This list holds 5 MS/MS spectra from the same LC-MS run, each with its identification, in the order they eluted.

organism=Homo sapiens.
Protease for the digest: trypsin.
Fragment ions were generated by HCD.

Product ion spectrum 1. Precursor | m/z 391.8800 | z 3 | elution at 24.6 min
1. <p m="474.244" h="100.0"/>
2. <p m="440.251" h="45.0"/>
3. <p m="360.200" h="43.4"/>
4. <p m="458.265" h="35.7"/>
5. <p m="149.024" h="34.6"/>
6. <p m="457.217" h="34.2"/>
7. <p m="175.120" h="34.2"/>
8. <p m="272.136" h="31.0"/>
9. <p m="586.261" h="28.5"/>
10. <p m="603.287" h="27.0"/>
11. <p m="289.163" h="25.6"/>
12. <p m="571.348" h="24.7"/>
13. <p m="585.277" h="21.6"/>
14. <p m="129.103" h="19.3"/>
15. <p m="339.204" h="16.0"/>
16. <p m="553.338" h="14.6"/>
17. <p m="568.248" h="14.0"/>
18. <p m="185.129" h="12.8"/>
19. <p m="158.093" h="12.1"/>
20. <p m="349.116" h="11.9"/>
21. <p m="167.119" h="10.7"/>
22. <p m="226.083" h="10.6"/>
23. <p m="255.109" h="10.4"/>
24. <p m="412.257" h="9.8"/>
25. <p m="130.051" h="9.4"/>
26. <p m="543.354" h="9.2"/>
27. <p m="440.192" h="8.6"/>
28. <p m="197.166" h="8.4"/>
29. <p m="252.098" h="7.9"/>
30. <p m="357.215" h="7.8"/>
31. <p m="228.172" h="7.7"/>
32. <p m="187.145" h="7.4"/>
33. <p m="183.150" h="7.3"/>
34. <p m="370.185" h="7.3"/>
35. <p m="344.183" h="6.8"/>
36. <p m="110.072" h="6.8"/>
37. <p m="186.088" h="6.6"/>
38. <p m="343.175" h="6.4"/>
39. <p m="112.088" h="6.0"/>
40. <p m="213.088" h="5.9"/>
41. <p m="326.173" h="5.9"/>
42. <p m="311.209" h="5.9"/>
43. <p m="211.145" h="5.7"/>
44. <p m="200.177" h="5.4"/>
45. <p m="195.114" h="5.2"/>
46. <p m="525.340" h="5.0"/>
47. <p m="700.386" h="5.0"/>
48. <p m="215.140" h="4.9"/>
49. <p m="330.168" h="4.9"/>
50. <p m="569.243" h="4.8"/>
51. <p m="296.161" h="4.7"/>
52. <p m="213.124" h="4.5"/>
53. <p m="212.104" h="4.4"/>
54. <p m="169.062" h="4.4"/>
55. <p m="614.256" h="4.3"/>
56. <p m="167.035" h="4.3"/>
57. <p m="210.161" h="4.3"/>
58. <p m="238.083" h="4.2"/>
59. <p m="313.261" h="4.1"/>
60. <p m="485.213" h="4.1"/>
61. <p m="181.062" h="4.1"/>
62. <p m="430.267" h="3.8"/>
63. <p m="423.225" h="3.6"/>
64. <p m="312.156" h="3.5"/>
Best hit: KVETLENANR
Reliability: very strong, 99%
Backbone bonds with an ion: 8 of 9; Neutral mass: 1172.618 Da; Order taken from the database: K1-V2
Ion assignments:
1. <p m="474.244" h="100.0"/> = y4
2. <p m="440.251" h="45.0"/> = b4-H2O
3. <p m="360.200" h="43.4"/> = y3
4. <p m="458.265" h="35.7"/> = b4
5. <p m="149.024" h="34.6"/> = unassigned
6. <p m="457.217" h="34.2"/> = y4-NH3
7. <p m="175.120" h="34.2"/> = y1
8. <p m="272.136" h="31.0"/> = y2-NH3
9. <p m="586.261" h="28.5"/> = y5-NH3
10. <p m="603.287" h="27.0"/> = y5
11. <p m="289.163" h="25.6"/> = y2
12. <p m="571.348" h="24.7"/> = b5
13. <p m="585.277" h="21.6"/> = y5-H2O
14. <p m="129.103" h="19.3"/> = unassigned
15. <p m="339.204" h="16.0"/> = b3-H2O
16. <p m="553.338" h="14.6"/> = b5-H2O
17. <p m="568.248" h="14.0"/> = unassigned
18. <p m="185.129" h="12.8"/> = unassigned
19. <p m="158.093" h="12.1"/> = y1-NH3
20. <p m="349.116" h="11.9"/> = unassigned
21. <p m="167.119" h="10.7"/> = unassigned
22. <p m="226.083" h="10.6"/> = unassigned
23. <p m="255.109" h="10.4"/> = unassigned
24. <p m="412.257" h="9.8"/> = unassigned
25. <p m="130.051" h="9.4"/> = unassigned
26. <p m="543.354" h="9.2"/> = a5
27. <p m="440.192" h="8.6"/> = unassigned
28. <p m="197.166" h="8.4"/> = unassigned
29. <p m="252.098" h="7.9"/> = unassigned
30. <p m="357.215" h="7.8"/> = b3
31. <p m="228.172" h="7.7"/> = b2
32. <p m="187.145" h="7.4"/> = internal TL-CO
33. <p m="183.150" h="7.3"/> = unassigned
34. <p m="370.185" h="7.3"/> = unassigned
35. <p m="344.183" h="6.8"/> = internal ETL
36. <p m="110.072" h="6.8"/> = unassigned
37. <p m="186.088" h="6.6"/> = internal NA
38. <p m="343.175" h="6.4"/> = y3-NH3
39. <p m="112.088" h="6.0"/> = imm. R-NH3
40. <p m="213.088" h="5.9"/> = unassigned
41. <p m="326.173" h="5.9"/> = internal ETL-H2O
42. <p m="311.209" h="5.9"/> = unassigned
43. <p m="211.145" h="5.7"/> = b2-NH3
44. <p m="200.177" h="5.4"/> = a2
45. <p m="195.114" h="5.2"/> = unassigned
46. <p m="525.340" h="5.0"/> = unassigned
47. <p m="700.386" h="5.0"/> = b6
48. <p m="215.140" h="4.9"/> = internal TL
49. <p m="330.168" h="4.9"/> = internal VET
50. <p m="569.243" h="4.8"/> = unassigned
51. <p m="296.161" h="4.7"/> = unassigned
52. <p m="213.124" h="4.5"/> = unassigned
53. <p m="212.104" h="4.4"/> = unassigned
54. <p m="169.062" h="4.4"/> = unassigned
55. <p m="614.256" h="4.3"/> = unassigned
56. <p m="167.035" h="4.3"/> = unassigned
57. <p m="210.161" h="4.3"/> = b2-H2O
58. <p m="238.083" h="4.2"/> = unassigned
59. <p m="313.261" h="4.1"/> = unassigned
60. <p m="485.213" h="4.1"/> = unassigned
61. <p m="181.062" h="4.1"/> = unassigned
62. <p m="430.267" h="3.8"/> = a4
63. <p m="423.225" h="3.6"/> = unassigned
64. <p m="312.156" h="3.5"/> = internal VET-H2O

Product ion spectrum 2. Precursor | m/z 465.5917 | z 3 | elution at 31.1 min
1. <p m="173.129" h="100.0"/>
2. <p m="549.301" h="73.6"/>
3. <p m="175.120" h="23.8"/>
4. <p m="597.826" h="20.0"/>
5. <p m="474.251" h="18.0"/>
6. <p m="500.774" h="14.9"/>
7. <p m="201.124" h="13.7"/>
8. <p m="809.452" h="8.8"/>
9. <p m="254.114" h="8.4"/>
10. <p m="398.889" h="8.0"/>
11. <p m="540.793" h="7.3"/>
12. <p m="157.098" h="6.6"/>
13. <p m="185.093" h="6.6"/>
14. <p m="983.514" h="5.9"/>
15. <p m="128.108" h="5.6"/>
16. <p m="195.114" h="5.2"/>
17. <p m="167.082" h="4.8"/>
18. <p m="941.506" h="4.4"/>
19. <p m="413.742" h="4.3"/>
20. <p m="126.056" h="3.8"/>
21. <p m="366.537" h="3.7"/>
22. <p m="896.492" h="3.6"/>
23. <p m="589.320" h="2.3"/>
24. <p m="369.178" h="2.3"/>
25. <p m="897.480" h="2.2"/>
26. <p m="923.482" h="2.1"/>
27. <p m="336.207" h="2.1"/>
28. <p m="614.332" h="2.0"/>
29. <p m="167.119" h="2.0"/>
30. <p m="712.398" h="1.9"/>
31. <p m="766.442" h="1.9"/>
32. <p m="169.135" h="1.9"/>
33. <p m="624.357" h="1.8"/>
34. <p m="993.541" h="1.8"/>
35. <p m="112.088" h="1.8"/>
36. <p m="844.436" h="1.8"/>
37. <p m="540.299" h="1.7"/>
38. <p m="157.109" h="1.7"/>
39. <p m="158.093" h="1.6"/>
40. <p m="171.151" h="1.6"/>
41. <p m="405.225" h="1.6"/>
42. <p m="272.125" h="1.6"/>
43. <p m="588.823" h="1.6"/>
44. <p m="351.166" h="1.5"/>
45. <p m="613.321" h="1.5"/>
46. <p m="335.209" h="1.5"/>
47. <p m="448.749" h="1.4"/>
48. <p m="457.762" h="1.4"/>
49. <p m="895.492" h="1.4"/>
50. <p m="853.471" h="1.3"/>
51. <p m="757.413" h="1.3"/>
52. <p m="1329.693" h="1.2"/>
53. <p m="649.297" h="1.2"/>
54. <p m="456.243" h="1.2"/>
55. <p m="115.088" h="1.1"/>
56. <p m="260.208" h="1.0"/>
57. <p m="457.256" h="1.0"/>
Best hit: SLPPSSPVRPMAR
Reliability: very strong, 99%
Backbone bonds with an ion: 7 of 12; Neutral mass: 1393.753 Da; Order taken from the database: S1-L2, P7-R9, P10-A12
Ion assignments:
1. <p m="173.129" h="100.0"/> = a2
2. <p m="549.301" h="73.6"/> = y10(2+)
3. <p m="175.120" h="23.8"/> = y1
4. <p m="597.826" h="20.0"/> = y11(2+)
5. <p m="474.251" h="18.0"/> = y4
6. <p m="500.774" h="14.9"/> = y9(2+)
7. <p m="201.124" h="13.7"/> = b2
8. <p m="809.452" h="8.8"/> = y7-NH3
9. <p m="254.114" h="8.4"/> = internal PSS-H2O
10. <p m="398.889" h="8.0"/> = y11(3+)
11. <p m="540.793" h="7.3"/> = y10-NH3(2+)
12. <p m="157.098" h="6.6"/> = internal PS-CO
13. <p m="185.093" h="6.6"/> = internal PS
14. <p m="983.514" h="5.9"/> = y9-NH3
15. <p m="128.108" h="5.6"/> = unassigned
16. <p m="195.114" h="5.2"/> = internal PP
17. <p m="167.082" h="4.8"/> = internal PS-H2O
18. <p m="941.506" h="4.4"/> = unassigned
19. <p m="413.742" h="4.3"/> = y7(2+)
20. <p m="126.056" h="3.8"/> = unassigned
21. <p m="366.537" h="3.7"/> = y10(3+)
22. <p m="896.492" h="3.6"/> = unassigned
23. <p m="589.320" h="2.3"/> = unassigned
24. <p m="369.178" h="2.3"/> = internal PPSS
25. <p m="897.480" h="2.2"/> = unassigned
26. <p m="923.482" h="2.1"/> = unassigned
27. <p m="336.207" h="2.1"/> = unassigned
28. <p m="614.332" h="2.0"/> = unassigned
29. <p m="167.119" h="2.0"/> = internal PP-CO
30. <p m="712.398" h="1.9"/> = y6-NH3
31. <p m="766.442" h="1.9"/> = unassigned
32. <p m="169.135" h="1.9"/> = unassigned
33. <p m="624.357" h="1.8"/> = unassigned
34. <p m="993.541" h="1.8"/> = unassigned
35. <p m="112.088" h="1.8"/> = imm. R-NH3
36. <p m="844.436" h="1.8"/> = unassigned
37. <p m="540.299" h="1.7"/> = y10-H2O(2+)
38. <p m="157.109" h="1.7"/> = y1-H2O
39. <p m="158.093" h="1.6"/> = y1-NH3
40. <p m="171.151" h="1.6"/> = unassigned
41. <p m="405.225" h="1.6"/> = y7-NH3(2+)
42. <p m="272.125" h="1.6"/> = internal PSS
43. <p m="588.823" h="1.6"/> = y11-H2O(2+)
44. <p m="351.166" h="1.5"/> = unassigned
45. <p m="613.321" h="1.5"/> = y5-NH3
46. <p m="335.209" h="1.5"/> = unassigned
47. <p m="448.749" h="1.4"/> = unassigned
48. <p m="457.762" h="1.4"/> = unassigned
49. <p m="895.492" h="1.4"/> = y8-H2O
50. <p m="853.471" h="1.3"/> = unassigned
51. <p m="757.413" h="1.3"/> = unassigned
52. <p m="1329.693" h="1.2"/> = unassigned
53. <p m="649.297" h="1.2"/> = unassigned
54. <p m="456.243" h="1.2"/> = y4-H2O
55. <p m="115.088" h="1.1"/> = unassigned
56. <p m="260.208" h="1.0"/> = unassigned
57. <p m="457.256" h="1.0"/> = y8(2+)

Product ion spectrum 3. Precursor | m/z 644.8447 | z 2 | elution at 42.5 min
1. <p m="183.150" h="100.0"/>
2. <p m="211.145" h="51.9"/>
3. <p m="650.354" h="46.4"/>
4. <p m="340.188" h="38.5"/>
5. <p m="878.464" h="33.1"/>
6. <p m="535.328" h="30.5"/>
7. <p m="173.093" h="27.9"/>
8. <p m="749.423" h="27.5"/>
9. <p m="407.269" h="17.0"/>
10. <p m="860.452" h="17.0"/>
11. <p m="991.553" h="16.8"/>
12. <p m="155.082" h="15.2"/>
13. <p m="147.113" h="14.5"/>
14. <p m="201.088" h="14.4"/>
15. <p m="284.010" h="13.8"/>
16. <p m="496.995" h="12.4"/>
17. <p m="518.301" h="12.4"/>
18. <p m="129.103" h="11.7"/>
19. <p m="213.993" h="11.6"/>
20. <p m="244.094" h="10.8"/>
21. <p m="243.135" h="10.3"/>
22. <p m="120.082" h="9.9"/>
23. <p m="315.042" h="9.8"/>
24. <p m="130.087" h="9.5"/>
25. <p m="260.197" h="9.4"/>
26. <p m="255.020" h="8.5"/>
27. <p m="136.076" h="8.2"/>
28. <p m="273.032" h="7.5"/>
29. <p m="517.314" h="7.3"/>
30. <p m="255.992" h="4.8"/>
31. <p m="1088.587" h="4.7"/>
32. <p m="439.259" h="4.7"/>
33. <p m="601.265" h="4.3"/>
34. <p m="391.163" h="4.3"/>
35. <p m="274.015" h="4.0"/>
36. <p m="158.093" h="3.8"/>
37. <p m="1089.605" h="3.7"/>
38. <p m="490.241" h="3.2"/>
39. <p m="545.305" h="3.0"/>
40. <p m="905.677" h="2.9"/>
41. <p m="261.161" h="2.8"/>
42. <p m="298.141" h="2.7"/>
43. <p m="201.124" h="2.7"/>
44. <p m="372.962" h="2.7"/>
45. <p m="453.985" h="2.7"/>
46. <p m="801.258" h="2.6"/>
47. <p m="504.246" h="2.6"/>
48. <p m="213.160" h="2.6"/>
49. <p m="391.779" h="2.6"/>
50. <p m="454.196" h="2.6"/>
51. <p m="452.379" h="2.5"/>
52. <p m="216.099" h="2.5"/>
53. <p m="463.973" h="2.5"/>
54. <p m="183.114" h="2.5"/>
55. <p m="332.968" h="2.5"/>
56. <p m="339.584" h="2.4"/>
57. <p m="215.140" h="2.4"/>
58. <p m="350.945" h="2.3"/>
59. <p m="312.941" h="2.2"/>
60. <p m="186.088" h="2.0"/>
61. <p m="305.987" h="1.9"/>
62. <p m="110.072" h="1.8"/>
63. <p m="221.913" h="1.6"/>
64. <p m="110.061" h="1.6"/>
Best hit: AEPLEVN[+0.9840]QFLK
Reliability: very strong, 99%
Backbone bonds with an ion: 9 of 10; Neutral mass: 1287.675 Da; Order taken from the database: A1-E2
Ion assignments:
1. <p m="183.150" h="100.0"/> = internal PL-CO
2. <p m="211.145" h="51.9"/> = internal PL
3. <p m="650.354" h="46.4"/> = y5
4. <p m="340.188" h="38.5"/> = internal EPL
5. <p m="878.464" h="33.1"/> = y7
6. <p m="535.328" h="30.5"/> = y4
7. <p m="173.093" h="27.9"/> = a2
8. <p m="749.423" h="27.5"/> = y6
9. <p m="407.269" h="17.0"/> = y3
10. <p m="860.452" h="17.0"/> = y7-H2O
11. <p m="991.553" h="16.8"/> = y8
12. <p m="155.082" h="15.2"/> = unassigned
13. <p m="147.113" h="14.5"/> = y1
14. <p m="201.088" h="14.4"/> = b2
15. <p m="284.010" h="13.8"/> = unassigned
16. <p m="496.995" h="12.4"/> = unassigned
17. <p m="518.301" h="12.4"/> = y4-NH3
18. <p m="129.103" h="11.7"/> = y1-H2O
19. <p m="213.993" h="11.6"/> = unassigned
20. <p m="244.094" h="10.8"/> = internal N[+0.9840]Q
21. <p m="243.135" h="10.3"/> = internal LE
22. <p m="120.082" h="9.9"/> = imm. F
23. <p m="315.042" h="9.8"/> = unassigned
24. <p m="130.087" h="9.5"/> = y1-NH3
25. <p m="260.197" h="9.4"/> = y2
26. <p m="255.020" h="8.5"/> = unassigned
27. <p m="136.076" h="8.2"/> = unassigned
28. <p m="273.032" h="7.5"/> = unassigned
29. <p m="517.314" h="7.3"/> = y4-H2O
30. <p m="255.992" h="4.8"/> = unassigned
31. <p m="1088.587" h="4.7"/> = unassigned
32. <p m="439.259" h="4.7"/> = internal PLEV
33. <p m="601.265" h="4.3"/> = unassigned
34. <p m="391.163" h="4.3"/> = internal N[+0.9840]QF
35. <p m="274.015" h="4.0"/> = unassigned
36. <p m="158.093" h="3.8"/> = unassigned
37. <p m="1089.605" h="3.7"/> = unassigned
38. <p m="490.241" h="3.2"/> = unassigned
39. <p m="545.305" h="3.0"/> = unassigned
40. <p m="905.677" h="2.9"/> = unassigned
41. <p m="261.161" h="2.8"/> = internal FL
42. <p m="298.141" h="2.7"/> = b3
43. <p m="201.124" h="2.7"/> = unassigned
44. <p m="372.962" h="2.7"/> = unassigned
45. <p m="453.985" h="2.7"/> = unassigned
46. <p m="801.258" h="2.6"/> = unassigned
47. <p m="504.246" h="2.6"/> = internal N[+0.9840]QFL
48. <p m="213.160" h="2.6"/> = unassigned
49. <p m="391.779" h="2.6"/> = unassigned
50. <p m="454.196" h="2.6"/> = unassigned
51. <p m="452.379" h="2.5"/> = unassigned
52. <p m="216.099" h="2.5"/> = internal N[+0.9840]Q-CO
53. <p m="463.973" h="2.5"/> = unassigned
54. <p m="183.114" h="2.5"/> = unassigned
55. <p m="332.968" h="2.5"/> = unassigned
56. <p m="339.584" h="2.4"/> = unassigned
57. <p m="215.140" h="2.4"/> = internal LE-CO
58. <p m="350.945" h="2.3"/> = unassigned
59. <p m="312.941" h="2.2"/> = unassigned
60. <p m="186.088" h="2.0"/> = unassigned
61. <p m="305.987" h="1.9"/> = unassigned
62. <p m="110.072" h="1.8"/> = unassigned
63. <p m="221.913" h="1.6"/> = unassigned
64. <p m="110.061" h="1.6"/> = unassigned

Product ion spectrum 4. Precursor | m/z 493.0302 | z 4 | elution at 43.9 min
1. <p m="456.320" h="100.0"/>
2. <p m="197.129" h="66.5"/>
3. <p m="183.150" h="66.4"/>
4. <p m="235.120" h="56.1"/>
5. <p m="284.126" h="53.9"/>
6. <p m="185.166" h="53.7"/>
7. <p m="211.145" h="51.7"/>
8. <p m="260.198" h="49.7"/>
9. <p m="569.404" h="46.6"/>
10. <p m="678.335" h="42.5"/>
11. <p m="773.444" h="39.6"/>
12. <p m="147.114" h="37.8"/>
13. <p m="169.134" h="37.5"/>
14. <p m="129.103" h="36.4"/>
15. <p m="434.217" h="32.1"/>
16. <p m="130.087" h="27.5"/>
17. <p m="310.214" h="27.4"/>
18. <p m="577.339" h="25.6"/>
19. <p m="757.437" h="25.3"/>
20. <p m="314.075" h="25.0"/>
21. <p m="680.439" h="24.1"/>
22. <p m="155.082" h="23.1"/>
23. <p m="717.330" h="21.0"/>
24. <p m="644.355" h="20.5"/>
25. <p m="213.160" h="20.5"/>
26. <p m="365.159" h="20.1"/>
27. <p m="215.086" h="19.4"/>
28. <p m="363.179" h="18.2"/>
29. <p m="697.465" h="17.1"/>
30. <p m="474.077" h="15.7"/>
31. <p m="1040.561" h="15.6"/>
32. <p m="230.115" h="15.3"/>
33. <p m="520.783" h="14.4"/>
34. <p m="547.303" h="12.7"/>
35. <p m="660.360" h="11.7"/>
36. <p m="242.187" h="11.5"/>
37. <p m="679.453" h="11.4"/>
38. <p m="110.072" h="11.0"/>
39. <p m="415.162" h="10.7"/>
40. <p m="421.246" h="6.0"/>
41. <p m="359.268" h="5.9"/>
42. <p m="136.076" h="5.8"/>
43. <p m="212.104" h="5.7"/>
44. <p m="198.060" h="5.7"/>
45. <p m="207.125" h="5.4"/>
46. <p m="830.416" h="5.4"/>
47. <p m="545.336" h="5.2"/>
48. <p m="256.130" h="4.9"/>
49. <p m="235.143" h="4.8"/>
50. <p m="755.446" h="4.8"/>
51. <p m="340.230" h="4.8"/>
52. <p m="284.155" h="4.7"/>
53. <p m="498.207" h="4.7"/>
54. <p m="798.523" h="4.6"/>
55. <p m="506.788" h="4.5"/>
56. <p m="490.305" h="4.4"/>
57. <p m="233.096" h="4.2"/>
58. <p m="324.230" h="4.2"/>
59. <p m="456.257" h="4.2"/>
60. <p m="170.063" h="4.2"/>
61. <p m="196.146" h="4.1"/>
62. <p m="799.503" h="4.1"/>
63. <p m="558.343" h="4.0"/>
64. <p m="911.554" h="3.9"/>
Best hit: LPIPHQAPGEMTQLPVIK
Reliability: very strong, 99%
Backbone bonds with an ion: 12 of 17; Neutral mass: 1968.092 Da; Order taken from the database: L1-P2, P4-H5, Q6-A7, P8-G9, M11-T12
Ion assignments:
1. <p m="456.320" h="100.0"/> = y4
2. <p m="197.129" h="66.5"/> = unassigned
3. <p m="183.150" h="66.4"/> = a2
4. <p m="235.120" h="56.1"/> = unassigned
5. <p m="284.126" h="53.9"/> = internal PGE
6. <p m="185.166" h="53.7"/> = unassigned
7. <p m="211.145" h="51.7"/> = b2
8. <p m="260.198" h="49.7"/> = y2
9. <p m="569.404" h="46.6"/> = y5
10. <p m="678.335" h="42.5"/> = unassigned
11. <p m="773.444" h="39.6"/> = unassigned
12. <p m="147.114" h="37.8"/> = y1
13. <p m="169.134" h="37.5"/> = unassigned
14. <p m="129.103" h="36.4"/> = y1-H2O
15. <p m="434.217" h="32.1"/> = internal PHQA
16. <p m="130.087" h="27.5"/> = y1-NH3
17. <p m="310.214" h="27.4"/> = internal LPV
18. <p m="577.339" h="25.6"/> = unassigned
19. <p m="757.437" h="25.3"/> = b7
20. <p m="314.075" h="25.0"/> = unassigned
21. <p m="680.439" h="24.1"/> = y6-NH3
22. <p m="155.082" h="23.1"/> = unassigned
23. <p m="717.330" h="21.0"/> = unassigned
24. <p m="644.355" h="20.5"/> = internal PIPHQA
25. <p m="213.160" h="20.5"/> = unassigned
26. <p m="365.159" h="20.1"/> = unassigned
27. <p m="215.086" h="19.4"/> = unassigned
28. <p m="363.179" h="18.2"/> = internal PHQ
29. <p m="697.465" h="17.1"/> = y6
30. <p m="474.077" h="15.7"/> = unassigned
31. <p m="1040.561" h="15.6"/> = b10
32. <p m="230.115" h="15.3"/> = unassigned
33. <p m="520.783" h="14.4"/> = b10(2+)
34. <p m="547.303" h="12.7"/> = unassigned
35. <p m="660.360" h="11.7"/> = unassigned
36. <p m="242.187" h="11.5"/> = y2-H2O
37. <p m="679.453" h="11.4"/> = unassigned
38. <p m="110.072" h="11.0"/> = imm. H
39. <p m="415.162" h="10.7"/> = unassigned
40. <p m="421.246" h="6.0"/> = unassigned
41. <p m="359.268" h="5.9"/> = y3
42. <p m="136.076" h="5.8"/> = unassigned
43. <p m="212.104" h="5.7"/> = unassigned
44. <p m="198.060" h="5.7"/> = unassigned
45. <p m="207.125" h="5.4"/> = unassigned
46. <p m="830.416" h="5.4"/> = unassigned
47. <p m="545.336" h="5.2"/> = unassigned
48. <p m="256.130" h="4.9"/> = unassigned
49. <p m="235.143" h="4.8"/> = unassigned
50. <p m="755.446" h="4.8"/> = unassigned
51. <p m="340.230" h="4.8"/> = unassigned
52. <p m="284.155" h="4.7"/> = unassigned
53. <p m="498.207" h="4.7"/> = unassigned
54. <p m="798.523" h="4.6"/> = unassigned
55. <p m="506.788" h="4.5"/> = unassigned
56. <p m="490.305" h="4.4"/> = unassigned
57. <p m="233.096" h="4.2"/> = unassigned
58. <p m="324.230" h="4.2"/> = b3
59. <p m="456.257" h="4.2"/> = b9(2+)
60. <p m="170.063" h="4.2"/> = unassigned
61. <p m="196.146" h="4.1"/> = unassigned
62. <p m="799.503" h="4.1"/> = unassigned
63. <p m="558.343" h="4.0"/> = b5
64. <p m="911.554" h="3.9"/> = unassigned

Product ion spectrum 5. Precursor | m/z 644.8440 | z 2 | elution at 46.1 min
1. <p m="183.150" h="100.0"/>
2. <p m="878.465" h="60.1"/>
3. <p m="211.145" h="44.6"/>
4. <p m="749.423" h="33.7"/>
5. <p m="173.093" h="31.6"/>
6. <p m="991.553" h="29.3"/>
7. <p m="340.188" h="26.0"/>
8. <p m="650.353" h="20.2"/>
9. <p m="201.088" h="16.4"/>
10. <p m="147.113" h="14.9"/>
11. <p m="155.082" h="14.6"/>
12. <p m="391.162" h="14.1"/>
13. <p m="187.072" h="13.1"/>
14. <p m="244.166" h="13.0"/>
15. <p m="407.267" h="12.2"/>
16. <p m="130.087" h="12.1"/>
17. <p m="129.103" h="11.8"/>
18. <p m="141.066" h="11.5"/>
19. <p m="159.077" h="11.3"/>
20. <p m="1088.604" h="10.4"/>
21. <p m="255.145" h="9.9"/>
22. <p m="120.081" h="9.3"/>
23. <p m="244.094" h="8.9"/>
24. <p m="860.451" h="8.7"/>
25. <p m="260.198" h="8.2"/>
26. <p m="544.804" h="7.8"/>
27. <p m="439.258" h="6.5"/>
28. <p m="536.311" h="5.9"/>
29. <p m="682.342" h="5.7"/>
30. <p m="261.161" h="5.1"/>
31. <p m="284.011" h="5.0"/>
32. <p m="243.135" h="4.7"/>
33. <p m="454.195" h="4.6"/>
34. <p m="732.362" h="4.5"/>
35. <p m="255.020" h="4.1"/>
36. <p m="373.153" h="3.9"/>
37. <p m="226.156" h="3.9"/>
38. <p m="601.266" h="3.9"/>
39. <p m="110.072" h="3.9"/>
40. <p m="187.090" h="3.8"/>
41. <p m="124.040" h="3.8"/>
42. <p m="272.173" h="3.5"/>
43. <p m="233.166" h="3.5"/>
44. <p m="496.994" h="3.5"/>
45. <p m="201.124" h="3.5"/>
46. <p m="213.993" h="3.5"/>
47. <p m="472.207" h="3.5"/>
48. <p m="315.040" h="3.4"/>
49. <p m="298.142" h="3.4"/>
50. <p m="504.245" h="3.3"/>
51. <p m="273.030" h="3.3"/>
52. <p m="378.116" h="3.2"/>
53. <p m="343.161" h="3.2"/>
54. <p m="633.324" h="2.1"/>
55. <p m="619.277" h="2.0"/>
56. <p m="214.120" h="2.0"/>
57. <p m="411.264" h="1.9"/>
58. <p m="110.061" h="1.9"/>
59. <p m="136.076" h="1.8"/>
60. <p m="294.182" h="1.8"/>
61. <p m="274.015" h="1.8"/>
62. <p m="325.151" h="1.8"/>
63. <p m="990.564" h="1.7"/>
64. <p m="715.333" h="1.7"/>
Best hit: AEPLEVNQ[+0.9840]FLK
Reliability: very strong, 98%
Backbone bonds with an ion: 9 of 10; Neutral mass: 1287.673 Da; Order taken from the database: A1-E2
Ion assignments:
1. <p m="183.150" h="100.0"/> = internal PL-CO
2. <p m="878.465" h="60.1"/> = y7
3. <p m="211.145" h="44.6"/> = internal PL
4. <p m="749.423" h="33.7"/> = y6
5. <p m="173.093" h="31.6"/> = a2
6. <p m="991.553" h="29.3"/> = y8
7. <p m="340.188" h="26.0"/> = internal EPL
8. <p m="650.353" h="20.2"/> = y5
9. <p m="201.088" h="16.4"/> = b2
10. <p m="147.113" h="14.9"/> = y1
11. <p m="155.082" h="14.6"/> = unassigned
12. <p m="391.162" h="14.1"/> = internal NQ[+0.9840]F
13. <p m="187.072" h="13.1"/> = unassigned
14. <p m="244.166" h="13.0"/> = unassigned
15. <p m="407.267" h="12.2"/> = y3
16. <p m="130.087" h="12.1"/> = y1-NH3
17. <p m="129.103" h="11.8"/> = y1-H2O
18. <p m="141.066" h="11.5"/> = unassigned
19. <p m="159.077" h="11.3"/> = unassigned
20. <p m="1088.604" h="10.4"/> = y9
21. <p m="255.145" h="9.9"/> = unassigned
22. <p m="120.081" h="9.3"/> = imm. F
23. <p m="244.094" h="8.9"/> = internal NQ[+0.9840]
24. <p m="860.451" h="8.7"/> = y7-H2O
25. <p m="260.198" h="8.2"/> = y2
26. <p m="544.804" h="7.8"/> = y9(2+)
27. <p m="439.258" h="6.5"/> = internal PLEV
28. <p m="536.311" h="5.9"/> = y4
29. <p m="682.342" h="5.7"/> = internal PLEVNQ[+0.9840]
30. <p m="261.161" h="5.1"/> = internal FL
31. <p m="284.011" h="5.0"/> = unassigned
32. <p m="243.135" h="4.7"/> = internal LE
33. <p m="454.195" h="4.6"/> = unassigned
34. <p m="732.362" h="4.5"/> = unassigned
35. <p m="255.020" h="4.1"/> = unassigned
36. <p m="373.153" h="3.9"/> = unassigned
37. <p m="226.156" h="3.9"/> = unassigned
38. <p m="601.266" h="3.9"/> = unassigned
39. <p m="110.072" h="3.9"/> = unassigned
40. <p m="187.090" h="3.8"/> = unassigned
41. <p m="124.040" h="3.8"/> = unassigned
42. <p m="272.173" h="3.5"/> = unassigned
43. <p m="233.166" h="3.5"/> = internal FL-CO
44. <p m="496.994" h="3.5"/> = unassigned
45. <p m="201.124" h="3.5"/> = unassigned
46. <p m="213.993" h="3.5"/> = unassigned
47. <p m="472.207" h="3.5"/> = internal EVNQ[+0.9840]
48. <p m="315.040" h="3.4"/> = unassigned
49. <p m="298.142" h="3.4"/> = b3
50. <p m="504.245" h="3.3"/> = internal NQ[+0.9840]FL
51. <p m="273.030" h="3.3"/> = unassigned
52. <p m="378.116" h="3.2"/> = unassigned
53. <p m="343.161" h="3.2"/> = internal EVN
54. <p m="633.324" h="2.1"/> = y5-NH3
55. <p m="619.277" h="2.0"/> = unassigned
56. <p m="214.120" h="2.0"/> = internal VN
57. <p m="411.264" h="1.9"/> = unassigned
58. <p m="110.061" h="1.9"/> = unassigned
59. <p m="136.076" h="1.8"/> = unassigned
60. <p m="294.182" h="1.8"/> = unassigned
61. <p m="274.015" h="1.8"/> = unassigned
62. <p m="325.151" h="1.8"/> = internal EVN-H2O
63. <p m="990.564" h="1.7"/> = unassigned
64. <p m="715.333" h="1.7"/> = unassigned